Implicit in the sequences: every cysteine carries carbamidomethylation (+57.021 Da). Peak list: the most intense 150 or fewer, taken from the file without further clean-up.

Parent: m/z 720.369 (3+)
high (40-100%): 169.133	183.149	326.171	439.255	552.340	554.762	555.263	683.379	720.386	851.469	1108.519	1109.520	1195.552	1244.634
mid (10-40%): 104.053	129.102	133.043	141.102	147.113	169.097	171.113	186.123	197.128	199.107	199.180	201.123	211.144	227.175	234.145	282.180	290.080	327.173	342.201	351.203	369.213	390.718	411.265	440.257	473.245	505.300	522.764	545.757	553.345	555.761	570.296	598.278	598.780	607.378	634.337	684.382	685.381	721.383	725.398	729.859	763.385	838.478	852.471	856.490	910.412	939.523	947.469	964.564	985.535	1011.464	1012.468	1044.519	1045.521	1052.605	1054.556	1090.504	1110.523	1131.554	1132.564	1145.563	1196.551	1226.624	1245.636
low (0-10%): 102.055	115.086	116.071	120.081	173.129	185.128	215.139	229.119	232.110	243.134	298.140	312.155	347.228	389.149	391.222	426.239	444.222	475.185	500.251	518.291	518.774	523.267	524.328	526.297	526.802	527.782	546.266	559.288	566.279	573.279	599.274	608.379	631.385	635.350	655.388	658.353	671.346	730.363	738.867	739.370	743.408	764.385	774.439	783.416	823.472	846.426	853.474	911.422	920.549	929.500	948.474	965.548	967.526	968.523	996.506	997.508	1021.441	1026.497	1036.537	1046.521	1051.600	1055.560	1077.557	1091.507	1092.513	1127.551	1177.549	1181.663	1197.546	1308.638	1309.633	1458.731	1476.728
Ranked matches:
* PIDILMPALSPTM[Oxidation]EEGTLSK (confidence 99%)
Elemental formula: C94H159N21O32S2
Bonds covered: 16 of 19
Neutral mass: 2158.085 Da
Peak assignments:
102.06,Imm-E
104.05,Imm-M
129.10,y1-H2O
141.10,int PA-CO
147.11,y1
169.10,int PA
171.11,int PT-CO
173.13,int LS-CO
183.15,a2
185.13,int AL
197.13,int TL-H2O
199.11,int PT
199.18,int IL-CO
201.12,int LS
211.14,b2
215.14,int TL
227.18,int IL
229.12,int ID
234.15,y2
282.18,int PAL
326.17,b3
327.17,b3 iso1
342.20,int IDI
347.23,y3
369.21,int PALS
439.26,b4
440.26,b4 iso1
473.25,int DILM
475.19,int PTM[Oxidation]E
505.30,y5
522.76,y10-CH4SO 2+
523.27,y10-CH4SO 2+ iso1
545.76,y10-H2O 2+
552.34,b5
553.35,b5 iso1
554.76,y10 2+
555.26,y10 2+ iso1
555.76,y10 2+ iso2
566.28,y11-CH4SO 2+
598.28,y11 2+
598.78,y11 2+ iso1
634.34,y6
655.39,a6
683.38,b6
684.38,b6 iso1
685.38,b6 iso2
729.86,y14-H2O 2+
730.36,y14-H2O 2+ iso1
738.87,y14 2+
739.37,y14 2+ iso1
763.39,y7
764.39,y7 iso1
823.47,a8
851.47,b8
852.47,b8 iso1
853.47,b8 iso2
910.41,y8
911.42,y8 iso1
947.47,y9-CH4SO
948.47,y9-CH4SO iso1
1011.46,y9
1012.47,y9 iso1
1044.52,y10-CH4SO
1045.52,y10-CH4SO iso1
1046.52,y10-CH4SO iso2
1090.50,y10-H2O
1091.51,y10-H2O iso1
1092.51,y10-H2O iso2
1108.52,y10
1109.52,y10 iso1
1110.52,y10 iso2
1131.55,y11-CH4SO
1132.56,y11-CH4SO iso1
1177.55,y11-H2O
1195.55,y11
1196.55,y11 iso1
1197.55,y11 iso2
1244.63,y12-CH4SO
1245.64,y12-CH4SO iso1
1308.64,y12
1309.63,y12 iso1
1476.73,y14

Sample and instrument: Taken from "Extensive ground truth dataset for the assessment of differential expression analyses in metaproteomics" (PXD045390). Digested with trypsin. Mass spectrometer Orbitrap Exploris 480, fragmentation HCD.